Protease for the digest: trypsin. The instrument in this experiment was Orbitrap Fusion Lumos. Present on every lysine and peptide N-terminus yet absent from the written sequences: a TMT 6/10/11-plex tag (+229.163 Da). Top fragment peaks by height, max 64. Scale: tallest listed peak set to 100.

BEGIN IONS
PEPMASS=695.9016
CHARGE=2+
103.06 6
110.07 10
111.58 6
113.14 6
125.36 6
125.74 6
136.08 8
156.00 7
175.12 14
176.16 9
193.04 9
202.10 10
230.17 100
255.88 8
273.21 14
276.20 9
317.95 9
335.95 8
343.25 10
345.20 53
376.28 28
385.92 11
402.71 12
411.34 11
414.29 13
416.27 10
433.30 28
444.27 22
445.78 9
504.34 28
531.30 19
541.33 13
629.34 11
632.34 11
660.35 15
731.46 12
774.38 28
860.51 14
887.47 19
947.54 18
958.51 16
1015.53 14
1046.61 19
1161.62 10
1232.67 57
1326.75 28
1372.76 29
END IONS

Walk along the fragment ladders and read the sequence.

From precursor m/z 695.9016 and charge 2+, the neutral mass comes to 1389.789 Da.

With water plus a proton (19.018) as the starting point, the y ladder from the C-terminus reads:
y1 376.28: +357.26 = K(+229.16)
y2 433.30: +57.02 = G
y3 504.34: +71.04 = A
y5 731.46: +227.12 = possibly A + R, or L/I + N, or Q + V (order not shown)
y6 860.51: +129.05 = E
y7 947.54: +87.03 = S
y8 1046.61: +99.07 = V
From the last y ion up to MH+: 344.19 = D with the terminal +229.16

We read the b series from the N-terminus, starting from a proton (1.007):
b1 345.20: +344.19 = D with the terminal +229.16
b2 444.27: +99.07 = V
b3 531.30: +87.03 = S
b4 660.35: +129.05 = E
b5 774.38: +114.03 = N
b6 887.47: +113.09 = L/I
b7 958.51: +71.04 = A
b8 1015.53: +57.02 = G
Spacing between the final b ion and MH+ minus water: 357.26 = K(+229.16)

Answer: the peptide is DVSENLAGK, with calculated mass 1389.787 Da. Note that the steps do not separate L from I.

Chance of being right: 99%
Marked peaks: intact tag at 230.17, b1 at 345.20, y3 at 504.34, y2 at 433.30, b5 at 774.38, y1 at 376.28, b2 at 444.27, y8 at 1046.61, b3 at 531.30, b6 at 887.47, y7 at 947.54, b7 at 958.51, b4 at 660.35, y6 at 860.51, b8 at 1015.53, y5 at 731.46, a4 at 632.34, a2 at 416.27